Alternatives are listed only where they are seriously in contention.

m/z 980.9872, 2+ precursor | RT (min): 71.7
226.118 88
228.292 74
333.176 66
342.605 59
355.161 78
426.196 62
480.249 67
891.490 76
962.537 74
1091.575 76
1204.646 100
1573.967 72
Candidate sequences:
1. EMAPQEAIEAGAVALFGEK - very likely
Modified residues: none | Explained intensity: 77% | Backbone bonds with an ion: 6 of 18 | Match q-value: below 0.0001 | Species: Caulobacter vibrioides | Residues the ladder does not order: E1-A7, G11-L15, G17-K19
Explained peaks:
226.118 → int(PQ)
333.176 → y3
355.161 → int(PQE)
426.196 → int(APQE)
480.249 → y4
891.490 → y9
962.537 → y10
1091.575 → y11
1204.646 → y12

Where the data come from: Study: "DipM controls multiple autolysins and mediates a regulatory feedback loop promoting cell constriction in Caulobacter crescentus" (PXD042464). Species sampled: Caulobacter vibrioides. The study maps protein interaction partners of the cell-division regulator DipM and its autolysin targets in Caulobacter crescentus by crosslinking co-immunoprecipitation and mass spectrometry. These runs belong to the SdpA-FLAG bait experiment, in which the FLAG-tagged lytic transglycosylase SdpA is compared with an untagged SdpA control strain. Sample conditions: strain: NA1000 derivative; material: cells; extract: anti-FLAG co-immunoprecipitation after formaldehyde crosslinking. The digestion used trypsin. Instrument: Q Exactive Plus, HCD.